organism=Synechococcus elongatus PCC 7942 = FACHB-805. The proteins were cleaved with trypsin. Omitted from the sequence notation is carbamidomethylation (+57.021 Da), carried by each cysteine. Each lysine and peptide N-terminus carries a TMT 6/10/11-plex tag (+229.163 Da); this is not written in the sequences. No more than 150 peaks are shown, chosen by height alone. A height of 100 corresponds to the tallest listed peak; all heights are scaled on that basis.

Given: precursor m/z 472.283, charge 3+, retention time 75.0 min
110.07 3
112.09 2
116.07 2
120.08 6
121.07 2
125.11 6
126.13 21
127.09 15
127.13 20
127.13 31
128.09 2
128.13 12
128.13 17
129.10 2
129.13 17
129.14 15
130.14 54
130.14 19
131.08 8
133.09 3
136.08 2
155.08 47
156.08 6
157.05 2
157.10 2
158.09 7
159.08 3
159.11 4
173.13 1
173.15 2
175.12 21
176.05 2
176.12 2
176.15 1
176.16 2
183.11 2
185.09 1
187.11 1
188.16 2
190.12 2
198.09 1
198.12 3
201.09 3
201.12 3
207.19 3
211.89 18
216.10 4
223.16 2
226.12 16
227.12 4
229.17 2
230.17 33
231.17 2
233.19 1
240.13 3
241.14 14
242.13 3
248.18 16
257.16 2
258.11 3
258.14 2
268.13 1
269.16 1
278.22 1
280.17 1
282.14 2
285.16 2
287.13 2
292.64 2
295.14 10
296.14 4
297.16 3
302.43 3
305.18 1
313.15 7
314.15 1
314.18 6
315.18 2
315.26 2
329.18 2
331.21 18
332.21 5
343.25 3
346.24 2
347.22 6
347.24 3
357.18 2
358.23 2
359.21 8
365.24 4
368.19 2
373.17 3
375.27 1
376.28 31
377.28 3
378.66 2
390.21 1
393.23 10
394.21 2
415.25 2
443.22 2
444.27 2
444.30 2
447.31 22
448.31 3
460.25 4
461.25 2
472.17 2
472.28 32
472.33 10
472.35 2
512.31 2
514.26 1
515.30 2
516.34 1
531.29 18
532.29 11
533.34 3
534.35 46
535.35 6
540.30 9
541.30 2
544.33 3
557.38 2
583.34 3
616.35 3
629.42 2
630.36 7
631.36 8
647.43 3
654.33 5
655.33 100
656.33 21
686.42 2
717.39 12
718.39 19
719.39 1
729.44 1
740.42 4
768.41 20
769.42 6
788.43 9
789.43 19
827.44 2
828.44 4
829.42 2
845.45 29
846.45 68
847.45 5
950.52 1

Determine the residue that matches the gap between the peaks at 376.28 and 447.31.
Gap of 71.03 observed, consistent with residue mass 71.04 for alanine (A).

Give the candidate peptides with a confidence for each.
YFDLLSAK
Match probability: 99%

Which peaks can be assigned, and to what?
b3	655.33
reporter ion	130.14
y3	534.35
intact tag	230.17
precursor³⁺	472.28
reporter ion	127.13
y1	376.28
y2	447.31
b3 isotope	656.33
reporter ion	126.13
reporter ion	127.13
b4	768.41
reporter ion	130.14
reporter ion	128.13
reporter ion	129.13
reporter ion	129.14
reporter ion	128.13
b1	393.23
b2	540.30
y3 isotope	535.35
imm F	120.08
b4 isotope	769.42
a4	740.42
a1	365.24
y4	647.43
y1 isotope	377.28
y2 isotope	448.31
intact tag isotope	231.17
imm Y	136.08
y4-H2O	629.42
b2 isotope	541.30
a2	512.31
y3-H2O	516.34
b6-H2O	950.52

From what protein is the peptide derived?
Phycobiliprotein ApcE (apcE, P28035, Synechococcus sp.), residues 370 to 377.

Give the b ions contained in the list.
b1, b2, b3 and b4.